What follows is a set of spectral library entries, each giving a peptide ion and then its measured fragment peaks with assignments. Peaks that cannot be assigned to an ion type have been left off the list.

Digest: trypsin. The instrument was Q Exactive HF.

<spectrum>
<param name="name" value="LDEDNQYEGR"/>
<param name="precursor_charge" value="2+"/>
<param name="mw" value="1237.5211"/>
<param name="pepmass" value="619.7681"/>
<mz>232.140 229.117 524.244 1010.416 175.119 1125.438 766.345 201.123 881.371 361.183 136.075 652.308 245.075 102.055 635.276 101.071 217.081 992.401 158.092 993.381 343.169 227.066 215.112</mz>
<I>1000 993 875 834 827 808 790 753 695 627 460 424 306 296 246 241 191 188 180 152 134 119 109</I>
<ann>"y2" "b2" "y4" "y8" "y1" "y9" "y6" "a2" "y7" "y3" "immonium Y" "y5" "int(DE)" "immonium E" "y5-NH3" "immonium Q" "int(DE-CO)" "y8-H2O" "y1-NH3" "y8-NH3" "y3-H2O" "int(DE-H2O)" "y2-NH3"</ann>
</spectrum>
Match confidence: 0.99